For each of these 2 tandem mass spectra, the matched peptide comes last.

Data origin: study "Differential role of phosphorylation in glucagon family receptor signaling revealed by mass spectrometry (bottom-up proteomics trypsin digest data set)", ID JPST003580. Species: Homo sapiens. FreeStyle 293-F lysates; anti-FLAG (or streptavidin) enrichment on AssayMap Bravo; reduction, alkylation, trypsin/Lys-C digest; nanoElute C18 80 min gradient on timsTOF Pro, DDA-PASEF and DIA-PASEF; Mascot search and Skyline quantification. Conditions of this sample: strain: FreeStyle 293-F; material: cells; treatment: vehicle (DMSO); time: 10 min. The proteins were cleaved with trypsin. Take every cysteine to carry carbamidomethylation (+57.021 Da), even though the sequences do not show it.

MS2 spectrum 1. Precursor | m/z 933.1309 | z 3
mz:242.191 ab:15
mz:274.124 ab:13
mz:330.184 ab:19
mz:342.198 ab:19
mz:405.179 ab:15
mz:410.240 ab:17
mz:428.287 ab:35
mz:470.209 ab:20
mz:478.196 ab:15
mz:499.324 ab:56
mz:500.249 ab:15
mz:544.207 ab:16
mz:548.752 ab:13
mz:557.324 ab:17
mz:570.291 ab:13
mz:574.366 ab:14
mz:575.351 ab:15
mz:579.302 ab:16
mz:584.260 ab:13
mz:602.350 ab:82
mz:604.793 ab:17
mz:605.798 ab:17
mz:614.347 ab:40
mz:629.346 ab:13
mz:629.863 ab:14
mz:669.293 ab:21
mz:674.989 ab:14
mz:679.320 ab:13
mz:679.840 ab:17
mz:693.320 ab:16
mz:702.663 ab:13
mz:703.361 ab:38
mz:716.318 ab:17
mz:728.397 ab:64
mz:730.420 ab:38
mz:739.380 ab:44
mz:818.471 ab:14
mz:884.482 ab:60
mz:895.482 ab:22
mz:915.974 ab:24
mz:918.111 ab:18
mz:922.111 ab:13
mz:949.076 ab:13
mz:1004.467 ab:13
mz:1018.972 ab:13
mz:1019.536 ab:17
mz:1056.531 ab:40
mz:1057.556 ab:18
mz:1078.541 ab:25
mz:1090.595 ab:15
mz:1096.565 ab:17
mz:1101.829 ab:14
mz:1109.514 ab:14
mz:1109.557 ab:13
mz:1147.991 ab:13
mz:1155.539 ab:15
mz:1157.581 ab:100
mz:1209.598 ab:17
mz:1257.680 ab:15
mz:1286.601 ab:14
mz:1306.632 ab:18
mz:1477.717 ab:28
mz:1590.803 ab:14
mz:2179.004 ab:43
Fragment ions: 428.29 y4 | 499.32 y5 +A | 614.35 y6 +D | 728.40 y7 +N | 884.48 y9 +GV | 1056.53 y11 +GD | 1157.58 y12 +T | 579.30 y12 2+ | 342.20 b3 +IVE | 602.35 b5 +FL | 730.42 b6 +Q | 570.29 y12-H2O 2+ | 1286.60 y13-H2O | 679.32 y14-H2O 2+ | 2179.00 y21-NH3 | 478.20 internal QSFD
Sequence: IVEFLQSFDEITAM[+15.9949]TGDGVNDAPALK
Estimated probability: 0.90
Alternative assignments: none
Modifications: oxidation on M14
Share of listed intensity explained: 44%
Backbone bonds with an ion: 10 of 25

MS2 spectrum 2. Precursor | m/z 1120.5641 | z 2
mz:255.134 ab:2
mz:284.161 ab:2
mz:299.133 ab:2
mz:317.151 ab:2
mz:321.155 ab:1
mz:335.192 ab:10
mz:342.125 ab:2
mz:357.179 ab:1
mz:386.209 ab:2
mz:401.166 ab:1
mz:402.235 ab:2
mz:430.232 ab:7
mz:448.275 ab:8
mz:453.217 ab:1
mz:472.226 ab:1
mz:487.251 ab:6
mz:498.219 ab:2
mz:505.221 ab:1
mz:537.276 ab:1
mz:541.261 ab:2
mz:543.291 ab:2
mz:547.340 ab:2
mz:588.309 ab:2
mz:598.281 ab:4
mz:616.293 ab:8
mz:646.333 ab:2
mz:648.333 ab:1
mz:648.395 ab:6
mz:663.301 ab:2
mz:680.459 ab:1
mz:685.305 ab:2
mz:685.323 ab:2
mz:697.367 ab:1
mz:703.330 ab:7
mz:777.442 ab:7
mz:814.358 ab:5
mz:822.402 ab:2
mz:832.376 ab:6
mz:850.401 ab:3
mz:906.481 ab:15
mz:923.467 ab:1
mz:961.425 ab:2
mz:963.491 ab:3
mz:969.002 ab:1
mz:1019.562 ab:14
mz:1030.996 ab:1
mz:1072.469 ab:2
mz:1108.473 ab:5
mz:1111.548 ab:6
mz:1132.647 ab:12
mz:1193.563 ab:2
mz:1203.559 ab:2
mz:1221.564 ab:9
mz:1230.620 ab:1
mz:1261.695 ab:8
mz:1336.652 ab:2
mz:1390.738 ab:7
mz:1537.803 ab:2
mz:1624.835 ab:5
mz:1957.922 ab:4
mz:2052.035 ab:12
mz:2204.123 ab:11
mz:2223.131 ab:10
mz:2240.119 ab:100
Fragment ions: 335.19 y3 +STK | 448.28 y4 +I | 547.34 y5 +V | 648.40 y6 +T | 777.44 y7 +E | 906.48 y8 +E | 1019.56 y9 +L | 1132.65 y10 +I | 1261.70 y11 +E | 1390.74 y12 +E | 1537.80 y13 +F | 1624.84 y14 +S | 2052.04 y18 | 317.15 b3 +TSQ | 430.23 b4 +I | 487.25 b5 +G | 616.29 b6 +E | 703.33 b7 +S | 850.40 b8 +F | 1108.47 b10 +EE | 1221.56 b11 +I | 299.13 b3-H2O | 598.28 b6-H2O | 685.32 b7-H2O | 832.38 b8-H2O | 961.43 b9-H2O | 1203.56 b11-H2O | 402.24 a4 | 822.40 a8 | 1193.56 a11 | 1111.55 prec-H2O 2+ | 2240.12 prec
Sequence: TSQIGESFEEILEETVISTK
Estimated probability: 0.99
Alternative assignments: none
Modifications: none
Share of listed intensity explained: 79%
Backbone bonds with an ion: 16 of 19